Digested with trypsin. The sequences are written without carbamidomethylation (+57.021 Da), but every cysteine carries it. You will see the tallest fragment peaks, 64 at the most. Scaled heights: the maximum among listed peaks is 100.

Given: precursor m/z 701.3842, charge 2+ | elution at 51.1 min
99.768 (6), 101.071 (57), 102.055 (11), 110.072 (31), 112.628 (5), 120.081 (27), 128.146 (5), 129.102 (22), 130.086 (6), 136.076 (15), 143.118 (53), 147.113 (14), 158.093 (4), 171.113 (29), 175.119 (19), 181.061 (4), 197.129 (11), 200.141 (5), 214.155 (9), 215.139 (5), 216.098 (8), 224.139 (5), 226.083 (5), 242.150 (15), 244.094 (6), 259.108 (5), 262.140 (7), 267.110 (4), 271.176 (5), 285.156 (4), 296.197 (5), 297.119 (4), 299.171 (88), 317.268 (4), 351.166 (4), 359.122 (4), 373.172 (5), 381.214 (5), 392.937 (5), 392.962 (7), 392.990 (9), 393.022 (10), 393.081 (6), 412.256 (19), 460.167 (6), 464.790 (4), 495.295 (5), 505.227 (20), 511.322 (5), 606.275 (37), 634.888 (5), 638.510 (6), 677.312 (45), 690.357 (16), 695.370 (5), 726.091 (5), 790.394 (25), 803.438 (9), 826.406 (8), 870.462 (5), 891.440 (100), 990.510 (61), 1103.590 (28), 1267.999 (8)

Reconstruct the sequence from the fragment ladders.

Precursor m/z = 701.3842, charge = 2+, neutral mass = 1400.754 Da.

In the y series, reading runs from the C-terminus and begins at water plus a proton (19.018):
y1 147.113: +128.095 = K
y2 262.140: +115.027 = D
y4 505.227: +243.087 = tentatively D + Q, or E + N, or G + W, order unknown
y5 606.275: +101.048 = T
y6 677.312: +71.037 = A
y7 790.394: +113.082 = L/I
y8 891.440: +101.046 = T
y9 990.510: +99.070 = V
y10 1103.590: +113.080 = L/I
Taking the last y ion from MH+ leaves 298.17 = a gap, left open

The b series is read from the N-terminus and starts from a proton (1.007):
b2 171.113: +170.106 = tentatively A + V, or G + L/I, order unknown
b3 299.171: +128.058 = Q
b4 412.256: +113.085 = L/I
b5 511.322: +99.066 = V

Reading, N- to C-terminus: [170.106]QLVTLAT[243.087]DK (unresolved stretches are given as masses). L is written for L/I.

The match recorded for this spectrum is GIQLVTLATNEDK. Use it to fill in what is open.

GI weighs 170.106, for the gap of 170.106.
NE weighs 243.086, for the gap of 243.087.
The whole peptide comes to 1400.751 Da, against 1400.754 measured.

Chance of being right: 0.99
Explained peaks: y8 at 891.440; b3 at 299.171; y9 at 990.510; immonium Q at 101.071; a2 at 143.118; y6 at 677.312; y5 at 606.275; b2 at 171.113; y10 at 1103.590; y7 at 790.394; y1-H2O at 129.102; y4 at 505.227; b4 at 412.256; internal IQ at 242.150; y1 at 147.113; immonium E at 102.055; internal TL-H2O at 197.129; internal IQ-CO at 214.155; internal TN at 216.098; y2 at 262.140; internal TNED at 460.167; internal NE at 244.094; y1-NH3 at 130.086; internal TL at 215.139; b5 at 511.322; y3-H2O at 373.172; a3 at 271.176; internal NE-H2O at 226.083; internal NED at 359.122